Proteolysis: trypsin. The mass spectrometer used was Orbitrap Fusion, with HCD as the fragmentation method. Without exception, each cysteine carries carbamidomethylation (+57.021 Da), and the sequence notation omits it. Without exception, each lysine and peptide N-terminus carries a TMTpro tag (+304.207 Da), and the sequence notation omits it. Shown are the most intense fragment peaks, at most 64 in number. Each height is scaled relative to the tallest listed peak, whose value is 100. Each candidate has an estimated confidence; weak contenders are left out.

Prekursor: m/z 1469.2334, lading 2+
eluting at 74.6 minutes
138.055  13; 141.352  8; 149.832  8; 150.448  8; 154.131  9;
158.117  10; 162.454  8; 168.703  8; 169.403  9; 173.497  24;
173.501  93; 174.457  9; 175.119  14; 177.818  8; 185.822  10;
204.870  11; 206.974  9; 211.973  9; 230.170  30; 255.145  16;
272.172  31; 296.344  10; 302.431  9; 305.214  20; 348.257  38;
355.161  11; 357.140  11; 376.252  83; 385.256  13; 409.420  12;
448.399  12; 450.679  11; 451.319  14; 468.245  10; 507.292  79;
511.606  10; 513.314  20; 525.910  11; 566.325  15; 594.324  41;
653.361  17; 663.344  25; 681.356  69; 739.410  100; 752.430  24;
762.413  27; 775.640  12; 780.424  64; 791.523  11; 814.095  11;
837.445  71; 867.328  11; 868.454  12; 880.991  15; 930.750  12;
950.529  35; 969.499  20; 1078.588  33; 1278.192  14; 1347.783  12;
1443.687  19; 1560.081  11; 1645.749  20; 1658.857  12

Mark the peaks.
m/z 175.119: y1 +R
m/z 272.172: y2 +P
m/z 385.256: y3 +L
m/z 513.314: y4 +Q
m/z 739.410: y6 +PE
m/z 868.454: y7 +E
m/z 969.499: y8 +T
m/z 1443.687: y12
m/z 1645.749: y14 +SD
m/z 376.252: b1 +A
m/z 507.292: b2 +M
m/z 594.324: b3 +S
m/z 681.356: b4 +S
m/z 780.424: b5 +V
m/z 837.445: b6 +G
m/z 950.529: b7 +I
m/z 1078.588: b8 +Q
m/z 255.145: y2-NH3
m/z 663.344: b4-H2O
m/z 762.413: b5-H2O
m/z 348.257: a1
m/z 566.325: a3
m/z 653.361: a4
m/z 752.430: a5
m/z 355.161: int PEQ
m/z 468.245: int PEQL
m/z 305.214: intact tag

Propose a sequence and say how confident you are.
AMSSVGIQTISDCSVQTEPEQLPR (high)